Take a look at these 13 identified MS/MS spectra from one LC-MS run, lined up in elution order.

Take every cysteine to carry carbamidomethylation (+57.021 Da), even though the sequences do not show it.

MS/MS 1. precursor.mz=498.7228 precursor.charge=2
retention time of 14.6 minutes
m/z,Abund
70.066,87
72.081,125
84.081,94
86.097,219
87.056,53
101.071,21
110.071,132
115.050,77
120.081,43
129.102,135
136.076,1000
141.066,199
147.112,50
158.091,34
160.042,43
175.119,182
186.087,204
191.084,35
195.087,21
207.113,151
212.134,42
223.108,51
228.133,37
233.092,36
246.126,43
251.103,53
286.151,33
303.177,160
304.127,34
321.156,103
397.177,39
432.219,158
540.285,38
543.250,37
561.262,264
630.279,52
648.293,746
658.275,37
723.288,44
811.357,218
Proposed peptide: GGAYSEEGAR, near certain
Matched intensity: 66%; Precursor neutral mass: 995.431 Da; Order taken from the database: G8-A9
Assigned peaks:
175.119: y1
303.177: y3
432.219: y4
561.262: y5
648.293: y6
811.357: y7
115.050: b2
186.087: b3
286.151: y3-NH3
543.250: y5-H2O
630.279: y6-H2O
397.177: y7-H2O++
87.056: a2
158.091: a3
223.108: internal YS-CO
233.092: internal YS-H2O
251.103: internal YS
136.076: immonium Y

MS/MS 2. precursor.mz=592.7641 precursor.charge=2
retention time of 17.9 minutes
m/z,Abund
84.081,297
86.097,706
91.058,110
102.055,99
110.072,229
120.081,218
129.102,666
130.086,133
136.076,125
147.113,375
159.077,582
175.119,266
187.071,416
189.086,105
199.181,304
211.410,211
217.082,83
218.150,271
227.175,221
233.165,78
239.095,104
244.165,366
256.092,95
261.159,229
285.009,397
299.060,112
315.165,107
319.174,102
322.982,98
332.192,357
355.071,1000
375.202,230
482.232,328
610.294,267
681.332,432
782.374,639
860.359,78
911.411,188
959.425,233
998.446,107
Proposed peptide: DASETAQYGSR, near certain
Matched intensity: 33%; Precursor neutral mass: 1183.514 Da; Order taken from the database: D1-A2, G9-S10
Assigned peaks:
175.119: y1
319.174: y3
482.232: y4
610.294: y5
681.332: y6
782.374: y7
911.411: y8
998.446: y9
187.071: b2
256.092: b3-H2O
159.077: a2
102.055: immonium E
136.076: immonium Y

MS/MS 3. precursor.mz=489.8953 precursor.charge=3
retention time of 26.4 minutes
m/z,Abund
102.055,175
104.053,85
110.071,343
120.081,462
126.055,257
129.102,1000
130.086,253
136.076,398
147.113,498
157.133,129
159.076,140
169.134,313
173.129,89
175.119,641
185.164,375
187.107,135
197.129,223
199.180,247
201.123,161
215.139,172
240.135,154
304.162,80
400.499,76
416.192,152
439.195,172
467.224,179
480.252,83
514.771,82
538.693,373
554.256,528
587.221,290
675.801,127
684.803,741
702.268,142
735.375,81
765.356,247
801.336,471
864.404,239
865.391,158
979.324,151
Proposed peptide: VGEREDDLSYER, near certain
Matched intensity: 43%; Precursor neutral mass: 1466.664 Da; Order taken from the database: G2-D7
Assigned peaks:
175.119: y1
304.162: y2
467.224: y3
554.256: y4
684.803: y11++
801.336: b7
675.801: y11-H2O++
129.102: a2
173.129: internal LS-CO
201.123: internal LS
102.055: immonium E
136.076: immonium Y

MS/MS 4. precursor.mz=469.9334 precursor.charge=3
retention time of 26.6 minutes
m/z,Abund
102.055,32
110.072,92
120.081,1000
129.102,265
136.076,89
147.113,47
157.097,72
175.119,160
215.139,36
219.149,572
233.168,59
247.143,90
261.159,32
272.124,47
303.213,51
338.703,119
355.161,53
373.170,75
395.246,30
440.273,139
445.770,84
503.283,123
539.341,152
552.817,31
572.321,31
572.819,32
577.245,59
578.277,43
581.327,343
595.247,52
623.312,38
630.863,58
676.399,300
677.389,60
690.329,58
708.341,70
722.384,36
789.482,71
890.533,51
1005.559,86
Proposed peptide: TSTLVLFKDVER, very likely
Matched intensity: 33%; Precursor neutral mass: 1406.778 Da; Order taken from the database: T1-K8
Assigned peaks:
175.119: y1
890.533: b8
445.770: b8++
1005.559: b9
503.283: b9++
552.817: b10++
272.124: b3-H2O
102.055: immonium E
120.081: immonium F

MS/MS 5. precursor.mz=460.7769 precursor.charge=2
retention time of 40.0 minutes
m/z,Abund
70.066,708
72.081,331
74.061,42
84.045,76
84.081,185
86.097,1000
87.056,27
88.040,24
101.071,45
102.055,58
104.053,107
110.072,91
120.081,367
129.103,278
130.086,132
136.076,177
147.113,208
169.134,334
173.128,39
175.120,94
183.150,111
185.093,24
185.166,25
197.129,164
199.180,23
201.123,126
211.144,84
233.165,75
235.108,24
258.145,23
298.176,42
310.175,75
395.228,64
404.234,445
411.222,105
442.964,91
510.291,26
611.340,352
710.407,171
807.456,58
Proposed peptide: LPVTVTYK, near certain
Matched intensity: 82%; Precursor neutral mass: 919.539 Da; Order taken from the database: none
Assigned peaks:
147.113: y1
310.175: y2
411.222: y3
510.291: y4
611.340: y5
710.407: y6
807.456: y7
404.234: y7++
211.144: b2
129.103: y1-H2O
130.086: y1-NH3
395.228: y7-H2O++
183.150: a2
169.134: internal PV-CO
173.128: internal VT-CO
197.129: internal PV
201.123: internal VT
298.176: internal PVT
70.066: immonium P
72.081: immonium V
74.061: immonium T
84.081: immonium K-NH3
86.097: immonium L/I
136.076: immonium Y

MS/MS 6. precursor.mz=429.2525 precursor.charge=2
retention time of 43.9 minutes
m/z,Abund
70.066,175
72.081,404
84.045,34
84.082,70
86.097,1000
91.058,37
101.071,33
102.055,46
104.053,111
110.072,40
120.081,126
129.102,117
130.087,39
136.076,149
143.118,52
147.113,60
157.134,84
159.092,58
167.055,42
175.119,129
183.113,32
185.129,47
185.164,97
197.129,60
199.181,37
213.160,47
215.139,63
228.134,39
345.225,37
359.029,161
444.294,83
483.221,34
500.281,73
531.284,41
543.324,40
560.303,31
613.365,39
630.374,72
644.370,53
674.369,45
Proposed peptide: GAVWVAVR, near certain
Matched intensity: 22%; Precursor neutral mass: 856.490 Da; Order taken from the database: G1-V3, A6-V7
Assigned peaks:
175.119: y1
345.225: y3
444.294: y4
630.374: y5
228.134: b3
101.071: a2
72.081: immonium V
159.092: immonium W

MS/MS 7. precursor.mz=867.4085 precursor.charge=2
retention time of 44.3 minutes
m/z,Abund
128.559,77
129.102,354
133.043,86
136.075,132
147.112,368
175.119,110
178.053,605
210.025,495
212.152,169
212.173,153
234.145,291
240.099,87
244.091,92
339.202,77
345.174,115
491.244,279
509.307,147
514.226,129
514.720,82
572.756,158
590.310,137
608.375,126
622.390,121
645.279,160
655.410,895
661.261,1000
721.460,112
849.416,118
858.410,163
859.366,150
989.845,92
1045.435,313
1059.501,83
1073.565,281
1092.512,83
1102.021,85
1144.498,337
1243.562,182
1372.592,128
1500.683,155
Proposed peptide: MREEDPTWVIDQSK, very likely
Matched intensity: 47%; Precursor neutral mass: 1732.802 Da; Order taken from the database: M1-D5, P6-T7, I10-Q12
Assigned peaks:
147.112: y1
234.145: y2
590.310: y5
1073.565: y9
661.261: b5
859.366: b7
1045.435: b8
1144.498: b9
572.756: b9++
1500.683: b12
129.102: y1-H2O
345.174: y3-NH3
514.226: b8-H2O++
514.720: b8-NH3++
858.410: parent-H2O++
244.091: internal DQ

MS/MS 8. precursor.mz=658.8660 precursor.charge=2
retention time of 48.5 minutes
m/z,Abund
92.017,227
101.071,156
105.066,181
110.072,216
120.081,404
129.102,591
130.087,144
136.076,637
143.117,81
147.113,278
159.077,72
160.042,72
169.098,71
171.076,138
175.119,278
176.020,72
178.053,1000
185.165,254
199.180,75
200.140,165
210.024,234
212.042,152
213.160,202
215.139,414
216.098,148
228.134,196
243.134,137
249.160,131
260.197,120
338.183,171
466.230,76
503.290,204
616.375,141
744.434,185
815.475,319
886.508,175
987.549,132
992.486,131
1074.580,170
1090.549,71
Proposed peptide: ELSTAAQLAAVSR, very likely
Matched intensity: 27%; Precursor neutral mass: 1315.717 Da; Order taken from the database: E1-L2, A9-S12
Assigned peaks:
175.119: y1
503.290: y5
616.375: y6
744.434: y7
815.475: y8
886.508: y9
987.549: y10
1074.580: y11
243.134: b2
215.139: a2
101.071: immonium Q

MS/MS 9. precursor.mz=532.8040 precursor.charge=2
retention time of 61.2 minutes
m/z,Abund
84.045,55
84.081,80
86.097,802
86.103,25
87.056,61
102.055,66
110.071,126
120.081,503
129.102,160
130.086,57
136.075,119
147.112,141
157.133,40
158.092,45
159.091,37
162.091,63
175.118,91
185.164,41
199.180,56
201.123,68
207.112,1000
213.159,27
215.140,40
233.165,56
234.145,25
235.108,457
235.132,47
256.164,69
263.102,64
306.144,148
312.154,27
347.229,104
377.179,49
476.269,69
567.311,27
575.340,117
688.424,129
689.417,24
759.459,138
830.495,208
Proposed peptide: SFAALVETVK, near certain
Matched intensity: 82%; Precursor neutral mass: 1063.593 Da; Order taken from the database: S1-F2, T8-V9
Assigned peaks:
147.112: y1
347.229: y3
476.269: y4
575.340: y5
688.424: y6
759.459: y7
830.495: y8
235.108: b2
306.144: b3
377.179: b4
129.102: y1-H2O
130.086: y1-NH3
207.112: a2
185.164: internal LV-CO
201.123: internal TV
213.159: internal LV
256.164: internal AAL
84.045: immonium E-H2O
84.081: immonium K-NH3
86.097: immonium L/I
102.055: immonium E
120.081: immonium F

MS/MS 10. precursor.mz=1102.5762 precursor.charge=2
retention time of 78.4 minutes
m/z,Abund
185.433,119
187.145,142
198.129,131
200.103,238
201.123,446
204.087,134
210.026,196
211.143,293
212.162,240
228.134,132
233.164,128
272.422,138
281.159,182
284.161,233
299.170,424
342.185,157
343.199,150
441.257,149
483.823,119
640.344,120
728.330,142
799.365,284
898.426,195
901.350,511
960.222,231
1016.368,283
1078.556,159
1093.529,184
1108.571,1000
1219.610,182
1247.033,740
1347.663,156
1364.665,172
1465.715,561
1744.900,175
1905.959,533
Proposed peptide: QAVPLMVTQQPIVATGMEYK, very likely
Matched intensity: 56%; Precursor neutral mass: 2203.138 Da; Order taken from the database: Q1-A2, P4-M6, P11-I12, T15-K20
Assigned peaks:
728.330: y6
799.365: y7
898.426: y8
1108.571: y10
1364.665: y12
1465.715: y13
1905.959: y17
200.103: b2
299.170: b3
640.344: b6
1219.610: y11-NH3
1347.663: y12-NH3
281.159: b3-H2O
1078.556: b10-H2O
201.123: internal VT
211.143: internal PL
342.185: internal PLM

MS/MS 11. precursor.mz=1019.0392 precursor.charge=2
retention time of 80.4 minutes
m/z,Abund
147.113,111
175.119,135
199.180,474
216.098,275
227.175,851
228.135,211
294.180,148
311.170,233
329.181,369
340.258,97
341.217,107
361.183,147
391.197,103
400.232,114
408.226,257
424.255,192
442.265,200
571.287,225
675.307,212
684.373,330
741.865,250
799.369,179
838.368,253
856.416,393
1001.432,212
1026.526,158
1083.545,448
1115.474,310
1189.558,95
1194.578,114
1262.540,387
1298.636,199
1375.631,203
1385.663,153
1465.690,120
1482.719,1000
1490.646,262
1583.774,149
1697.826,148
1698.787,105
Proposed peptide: ILINTPSSQGGIGDLYNFK, near certain
Matched intensity: 72%; Precursor neutral mass: 2036.064 Da; Order taken from the database: S8-Q9, G11-I12, G13-D14
Assigned peaks:
147.113: y1
294.180: y2
408.226: y3
571.287: y4
684.373: y5
856.416: y7
1026.526: y9
1083.545: y10
1298.636: y12
1385.663: y13
1482.719: y14
741.865: y14++
1583.774: y15
1697.826: y16
227.175: b2
340.258: b3
391.197: y3-NH3
1194.578: y11-NH3
1465.690: y14-NH3
199.180: a2
216.098: internal NT
228.135: internal IN
311.170: internal INT-H2O
329.181: internal INT
341.217: internal LIN
442.265: internal LINT
Likely co-fragmented peptide: LGTNYDLFNYYGAADADR/2 at m/z 1019.96, with y1 175.119, y3 361.183, y7 675.307, y8 838.368, y9 1001.432, y10 1115.474, y11 1262.540, y12 1375.631, y13 1490.646

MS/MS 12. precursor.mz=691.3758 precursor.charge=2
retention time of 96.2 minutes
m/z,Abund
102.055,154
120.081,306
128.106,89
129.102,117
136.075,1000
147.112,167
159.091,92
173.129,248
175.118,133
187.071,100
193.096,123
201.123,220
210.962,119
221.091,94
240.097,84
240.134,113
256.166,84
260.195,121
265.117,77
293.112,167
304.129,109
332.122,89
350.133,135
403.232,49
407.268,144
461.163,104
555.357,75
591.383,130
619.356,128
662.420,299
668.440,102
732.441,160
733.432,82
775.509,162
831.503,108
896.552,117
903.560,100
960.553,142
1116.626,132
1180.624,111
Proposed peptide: EGYEQIAALFLK, very likely
Matched intensity: 61%; Precursor neutral mass: 1380.737 Da; Order taken from the database: E1-G2, A8-L9
Assigned peaks:
147.112: y1
260.195: y2
407.268: y3
591.383: y5
662.420: y6
775.509: y7
903.560: y8
187.071: b2
350.133: b3
129.102: y1-H2O
332.122: b3-H2O
461.163: b4-H2O
102.055: a1
193.096: internal GY-CO
221.091: internal GY
256.166: internal IAA
265.117: internal YE-CO
293.112: internal YE
403.232: internal AALF
120.081: immonium F
136.075: immonium Y

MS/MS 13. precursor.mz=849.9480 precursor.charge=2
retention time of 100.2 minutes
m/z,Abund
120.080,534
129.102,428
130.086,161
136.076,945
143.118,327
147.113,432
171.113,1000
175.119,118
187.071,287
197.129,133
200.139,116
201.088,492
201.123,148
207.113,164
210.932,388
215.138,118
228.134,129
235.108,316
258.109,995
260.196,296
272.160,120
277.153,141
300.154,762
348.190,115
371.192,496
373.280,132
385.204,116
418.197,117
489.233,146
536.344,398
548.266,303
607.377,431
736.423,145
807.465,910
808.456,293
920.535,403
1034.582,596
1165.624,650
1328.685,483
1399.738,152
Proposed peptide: LGEAYMNLAEAYLLK, very likely
Matched intensity: 84%; Precursor neutral mass: 1697.881 Da; Order taken from the database: L1-G2
Assigned peaks:
147.113: y1
260.196: y2
373.280: y3
536.344: y4
607.377: y5
736.423: y6
807.465: y7
920.535: y8
1034.582: y9
1165.624: y10
1328.685: y11
1399.738: y12
171.113: b2
300.154: b3
371.192: b4
129.102: y1-H2O
130.086: y1-NH3
143.118: a2
272.160: a3
187.071: internal GE
200.139: internal NL-CO
201.088: internal EA
207.113: internal AY-CO
228.134: internal NL
235.108: internal AY
258.109: internal GEA
277.153: internal YL
348.190: internal AYL
385.204: internal LAEA
136.076: immonium Y

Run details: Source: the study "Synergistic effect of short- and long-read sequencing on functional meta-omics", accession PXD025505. Conditions of this sample: organism: human gut metagenome; material: feces; clinical group: healthy; extract: protein fraction from sequential DNA/RNA/protein extraction, in-gel tryptic digest. Proteins were proteolysed with trypsin. The spectra were recorded on Q Exactive HF.